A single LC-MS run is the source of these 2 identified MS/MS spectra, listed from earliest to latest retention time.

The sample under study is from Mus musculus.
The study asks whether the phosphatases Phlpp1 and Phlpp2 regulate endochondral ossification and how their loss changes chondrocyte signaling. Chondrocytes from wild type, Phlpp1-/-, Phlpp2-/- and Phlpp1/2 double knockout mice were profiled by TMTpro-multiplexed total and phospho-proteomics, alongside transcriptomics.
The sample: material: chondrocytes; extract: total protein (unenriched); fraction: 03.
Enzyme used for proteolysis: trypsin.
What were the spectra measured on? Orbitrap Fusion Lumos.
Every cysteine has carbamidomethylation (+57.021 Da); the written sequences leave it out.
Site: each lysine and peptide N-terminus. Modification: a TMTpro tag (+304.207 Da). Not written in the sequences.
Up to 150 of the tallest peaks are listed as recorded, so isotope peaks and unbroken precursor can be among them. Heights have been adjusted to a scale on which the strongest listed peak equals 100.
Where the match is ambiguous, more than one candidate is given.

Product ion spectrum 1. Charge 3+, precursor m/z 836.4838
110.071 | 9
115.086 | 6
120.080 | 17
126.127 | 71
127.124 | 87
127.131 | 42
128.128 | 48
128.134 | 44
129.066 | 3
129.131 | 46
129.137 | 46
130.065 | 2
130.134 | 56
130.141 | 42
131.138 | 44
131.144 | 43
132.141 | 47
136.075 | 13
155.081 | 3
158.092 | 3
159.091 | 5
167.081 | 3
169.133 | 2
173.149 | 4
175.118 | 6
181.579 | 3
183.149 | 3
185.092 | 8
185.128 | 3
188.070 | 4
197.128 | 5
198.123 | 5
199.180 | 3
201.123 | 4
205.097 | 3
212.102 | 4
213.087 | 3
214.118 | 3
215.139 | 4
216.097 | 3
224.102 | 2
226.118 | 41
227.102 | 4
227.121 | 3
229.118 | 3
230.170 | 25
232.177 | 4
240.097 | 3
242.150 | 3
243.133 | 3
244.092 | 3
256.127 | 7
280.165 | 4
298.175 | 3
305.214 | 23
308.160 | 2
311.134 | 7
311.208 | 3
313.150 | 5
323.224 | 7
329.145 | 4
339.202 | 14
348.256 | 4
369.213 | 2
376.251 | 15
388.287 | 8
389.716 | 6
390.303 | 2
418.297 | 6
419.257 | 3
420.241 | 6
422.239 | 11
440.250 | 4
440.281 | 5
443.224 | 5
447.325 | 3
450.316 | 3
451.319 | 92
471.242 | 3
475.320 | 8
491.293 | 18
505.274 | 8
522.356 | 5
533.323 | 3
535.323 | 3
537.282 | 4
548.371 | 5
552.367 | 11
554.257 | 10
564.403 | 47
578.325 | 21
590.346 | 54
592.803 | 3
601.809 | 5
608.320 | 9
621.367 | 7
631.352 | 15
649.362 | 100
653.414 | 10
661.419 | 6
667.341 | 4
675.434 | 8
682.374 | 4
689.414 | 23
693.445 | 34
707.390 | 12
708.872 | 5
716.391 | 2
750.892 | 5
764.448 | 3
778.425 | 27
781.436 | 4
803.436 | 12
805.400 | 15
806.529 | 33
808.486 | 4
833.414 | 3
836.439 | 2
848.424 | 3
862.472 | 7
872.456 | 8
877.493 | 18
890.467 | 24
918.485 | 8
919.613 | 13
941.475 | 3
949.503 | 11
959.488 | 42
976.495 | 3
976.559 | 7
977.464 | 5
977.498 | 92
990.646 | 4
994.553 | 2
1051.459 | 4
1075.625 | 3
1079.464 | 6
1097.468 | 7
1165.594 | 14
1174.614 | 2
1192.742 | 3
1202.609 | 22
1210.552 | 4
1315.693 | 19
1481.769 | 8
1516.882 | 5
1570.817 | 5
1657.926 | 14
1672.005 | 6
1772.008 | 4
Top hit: WSAPGSSPQLTTAILEIK
Est. probability: 99%
Mass error: +0.1 ppm
Matched intensity: 70%
Bonds covered: 14 of 17
Peak assignments:
451.319,y1 +K
564.403,y2 +I
693.445,y3 +E
806.529,y4 +L
919.613,y5 +I
990.646,y6 +A
1192.742,y8 +TT
653.414,y9^2 +L
491.293,b1 +W
578.325,b2 +S
649.362,b3 +A
803.436,b5 +PG
890.467,b6 +S
977.498,b7 +S
1202.609,b9 +PQ
1315.693,b10 +L
675.434,y3-18
631.352,b3-18
872.456,b6-18
959.488,b7-18
1570.817,b13-18
621.367,a3
862.472,a6
949.503,a7
1174.614,a9
155.081,int(PG)
167.081,int(SP-18)
185.092,int(SP)
185.128,int(AI)
197.128,int(LT-18)
198.123,int(PQ-28)
215.139,int(LT)
226.118,int(PQ)
242.150,int(QL)
243.133,int(LE)
256.127,int(SAP)
313.150,int(SPQ)
329.145,int(PGSS)
339.202,int(PQL)
440.250,int(PQLT)
554.257,int(PGSSPQ)
159.091,Imm-W
305.214,tag ion
126.127,reporter ion
127.124,reporter ion
127.131,reporter ion
128.128,reporter ion
128.134,reporter ion
129.131,reporter ion
129.137,reporter ion
130.134,reporter ion
130.141,reporter ion
131.138,reporter ion
131.144,reporter ion
132.141,reporter ion
227.121,int(PQ) M+1

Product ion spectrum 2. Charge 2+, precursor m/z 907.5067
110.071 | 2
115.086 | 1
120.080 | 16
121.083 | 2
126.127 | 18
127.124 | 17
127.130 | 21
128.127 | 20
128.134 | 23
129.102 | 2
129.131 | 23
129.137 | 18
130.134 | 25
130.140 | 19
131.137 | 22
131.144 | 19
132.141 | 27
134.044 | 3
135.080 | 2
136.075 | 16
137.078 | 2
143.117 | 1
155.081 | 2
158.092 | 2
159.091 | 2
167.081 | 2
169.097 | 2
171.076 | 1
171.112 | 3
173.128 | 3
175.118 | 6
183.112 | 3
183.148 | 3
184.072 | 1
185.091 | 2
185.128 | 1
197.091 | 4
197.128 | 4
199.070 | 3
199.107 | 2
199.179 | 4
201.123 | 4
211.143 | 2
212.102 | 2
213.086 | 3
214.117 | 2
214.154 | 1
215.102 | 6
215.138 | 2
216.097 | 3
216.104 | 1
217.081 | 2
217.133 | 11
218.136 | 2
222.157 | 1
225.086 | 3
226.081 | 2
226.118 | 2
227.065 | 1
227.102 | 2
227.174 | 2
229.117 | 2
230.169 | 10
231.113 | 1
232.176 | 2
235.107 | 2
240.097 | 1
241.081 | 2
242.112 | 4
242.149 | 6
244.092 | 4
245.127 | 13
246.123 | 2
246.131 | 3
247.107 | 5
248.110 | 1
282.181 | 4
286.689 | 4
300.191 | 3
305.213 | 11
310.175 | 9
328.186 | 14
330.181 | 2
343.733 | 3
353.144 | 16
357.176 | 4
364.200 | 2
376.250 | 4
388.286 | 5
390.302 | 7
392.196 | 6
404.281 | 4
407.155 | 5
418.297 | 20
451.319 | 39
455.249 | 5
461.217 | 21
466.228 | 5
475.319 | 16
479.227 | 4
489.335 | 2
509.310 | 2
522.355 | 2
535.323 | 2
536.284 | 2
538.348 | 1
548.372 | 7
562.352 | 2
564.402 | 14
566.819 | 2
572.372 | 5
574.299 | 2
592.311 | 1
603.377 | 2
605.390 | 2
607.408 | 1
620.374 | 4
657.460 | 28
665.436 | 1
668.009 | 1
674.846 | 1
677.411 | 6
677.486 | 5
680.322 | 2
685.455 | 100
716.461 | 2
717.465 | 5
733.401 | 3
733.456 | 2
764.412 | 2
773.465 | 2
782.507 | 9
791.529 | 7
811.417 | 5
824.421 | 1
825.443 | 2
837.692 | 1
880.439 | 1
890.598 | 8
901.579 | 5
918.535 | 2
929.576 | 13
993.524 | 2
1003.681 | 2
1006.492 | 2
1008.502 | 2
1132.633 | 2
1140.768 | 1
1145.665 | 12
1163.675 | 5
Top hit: LGPIPFFSLLQYD
Est. probability: 95%
Mass error: +0.1 ppm
Matched intensity: 55%
Bonds covered: 7 of 12
Peak assignments:
418.297,b1 +L
475.319,b2 +G
572.372,b3 +P
685.455,b4 +I
782.507,b5 +P
929.576,b6 +F
1163.675,b8 +FS
407.155,y3-18
1145.665,b8-18
390.302,a1
657.460,a4
901.579,a6
392.196,int(PFF)
479.227,int(PFFS)
592.311,int(PFFSL)
120.080,Imm-F
136.075,Imm-Y
305.213,tag ion
126.127,reporter ion
127.124,reporter ion
127.130,reporter ion
128.127,reporter ion
128.134,reporter ion
129.131,reporter ion
129.137,reporter ion
130.134,reporter ion
130.140,reporter ion
131.137,reporter ion
131.144,reporter ion
132.141,reporter ion
121.083,Imm-F M+1
137.078,Imm-Y M+1